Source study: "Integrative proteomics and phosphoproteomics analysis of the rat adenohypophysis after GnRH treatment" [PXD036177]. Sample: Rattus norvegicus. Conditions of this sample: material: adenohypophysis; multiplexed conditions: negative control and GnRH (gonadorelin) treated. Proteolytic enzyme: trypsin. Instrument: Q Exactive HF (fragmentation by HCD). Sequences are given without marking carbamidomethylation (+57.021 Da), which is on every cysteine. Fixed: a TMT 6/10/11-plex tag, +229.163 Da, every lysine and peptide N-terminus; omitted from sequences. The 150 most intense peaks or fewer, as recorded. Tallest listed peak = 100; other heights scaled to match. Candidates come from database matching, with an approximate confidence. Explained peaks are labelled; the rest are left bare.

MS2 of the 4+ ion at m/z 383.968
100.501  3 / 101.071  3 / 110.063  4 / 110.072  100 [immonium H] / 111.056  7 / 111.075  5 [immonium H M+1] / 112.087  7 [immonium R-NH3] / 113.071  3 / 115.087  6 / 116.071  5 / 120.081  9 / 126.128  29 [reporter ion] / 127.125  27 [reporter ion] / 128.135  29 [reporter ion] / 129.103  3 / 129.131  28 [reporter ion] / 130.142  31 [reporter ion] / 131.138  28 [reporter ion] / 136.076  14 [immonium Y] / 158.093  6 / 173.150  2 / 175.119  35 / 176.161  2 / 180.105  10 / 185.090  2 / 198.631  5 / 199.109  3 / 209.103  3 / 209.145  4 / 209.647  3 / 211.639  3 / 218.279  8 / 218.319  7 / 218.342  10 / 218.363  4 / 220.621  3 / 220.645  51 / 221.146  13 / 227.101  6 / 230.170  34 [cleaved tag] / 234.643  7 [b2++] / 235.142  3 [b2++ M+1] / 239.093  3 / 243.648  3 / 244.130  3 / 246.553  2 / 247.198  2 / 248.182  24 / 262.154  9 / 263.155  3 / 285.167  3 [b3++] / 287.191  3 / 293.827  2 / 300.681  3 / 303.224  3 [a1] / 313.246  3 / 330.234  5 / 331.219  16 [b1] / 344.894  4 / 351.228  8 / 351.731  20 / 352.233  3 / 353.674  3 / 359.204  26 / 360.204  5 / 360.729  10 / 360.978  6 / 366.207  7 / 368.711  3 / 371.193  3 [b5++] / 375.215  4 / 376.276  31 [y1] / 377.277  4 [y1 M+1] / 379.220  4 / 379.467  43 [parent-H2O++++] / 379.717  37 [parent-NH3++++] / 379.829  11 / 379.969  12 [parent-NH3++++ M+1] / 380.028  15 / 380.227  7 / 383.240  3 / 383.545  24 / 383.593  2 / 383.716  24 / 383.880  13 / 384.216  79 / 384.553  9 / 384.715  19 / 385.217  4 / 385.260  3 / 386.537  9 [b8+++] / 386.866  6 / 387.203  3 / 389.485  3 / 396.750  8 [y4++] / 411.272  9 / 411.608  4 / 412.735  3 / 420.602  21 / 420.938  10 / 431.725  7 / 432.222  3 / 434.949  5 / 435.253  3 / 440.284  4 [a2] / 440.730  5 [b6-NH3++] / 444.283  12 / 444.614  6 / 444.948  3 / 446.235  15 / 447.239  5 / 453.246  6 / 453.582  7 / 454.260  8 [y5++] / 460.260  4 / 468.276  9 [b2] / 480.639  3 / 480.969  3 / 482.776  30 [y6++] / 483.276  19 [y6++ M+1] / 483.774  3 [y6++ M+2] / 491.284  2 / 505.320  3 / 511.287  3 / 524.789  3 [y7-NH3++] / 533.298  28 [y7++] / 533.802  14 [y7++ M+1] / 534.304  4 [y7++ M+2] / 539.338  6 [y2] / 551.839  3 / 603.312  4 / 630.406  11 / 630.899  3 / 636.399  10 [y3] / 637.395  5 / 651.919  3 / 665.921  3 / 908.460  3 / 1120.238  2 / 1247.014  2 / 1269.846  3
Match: THTGDRPYK
Match confidence: 0.90
Modified residues: only the fixed ones
Molecular formula: C62[13C]8H111N17[15N]2O19
Calculated monoisotopic mass: 1531.8513 Da
Precursor neutral mass: 1531.843 Da